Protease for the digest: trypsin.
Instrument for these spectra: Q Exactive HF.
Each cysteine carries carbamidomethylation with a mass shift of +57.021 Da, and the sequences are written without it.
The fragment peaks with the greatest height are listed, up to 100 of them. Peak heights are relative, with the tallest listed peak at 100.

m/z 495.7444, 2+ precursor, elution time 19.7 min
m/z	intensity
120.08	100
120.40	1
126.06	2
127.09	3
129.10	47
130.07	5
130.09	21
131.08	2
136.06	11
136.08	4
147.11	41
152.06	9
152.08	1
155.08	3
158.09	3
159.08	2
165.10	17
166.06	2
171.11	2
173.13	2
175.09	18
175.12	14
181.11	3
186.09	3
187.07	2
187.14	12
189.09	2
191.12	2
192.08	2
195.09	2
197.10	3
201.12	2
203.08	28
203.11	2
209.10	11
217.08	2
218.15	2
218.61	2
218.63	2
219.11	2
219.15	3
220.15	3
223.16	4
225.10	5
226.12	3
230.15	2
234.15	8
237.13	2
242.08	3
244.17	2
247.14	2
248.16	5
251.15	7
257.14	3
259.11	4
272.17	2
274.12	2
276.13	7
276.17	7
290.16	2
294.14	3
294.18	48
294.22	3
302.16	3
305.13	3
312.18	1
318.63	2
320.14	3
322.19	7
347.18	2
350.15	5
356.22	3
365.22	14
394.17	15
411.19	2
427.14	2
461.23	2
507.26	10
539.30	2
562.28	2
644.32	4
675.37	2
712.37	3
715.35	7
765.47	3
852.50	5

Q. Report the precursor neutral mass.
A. It is 989.474 Da, since (m/z − 1.00728) × 2 gives that value.

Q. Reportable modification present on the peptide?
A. No, none.

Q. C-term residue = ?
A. Lysine [K].

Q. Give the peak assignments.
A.
  120.08 imm. F
  129.10 y1-18
  130.09 y1-17
  147.11 y1
  234.15 y2
  259.11 b2-17
  276.13 b2
  322.19 internal AHL
  347.18 b3
  394.17 y3
  507.26 y4
  644.32 y5
  715.35 y6

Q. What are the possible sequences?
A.
  FQAHLCSK | 0.99

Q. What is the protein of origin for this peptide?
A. Glycosyltransferase (PMI3173, B4F129, Proteus mirabilis), residues 157 to 164.

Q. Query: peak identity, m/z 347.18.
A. m/z 347.18 represents b3, namely the first 3 residues (FQA), charge 1+.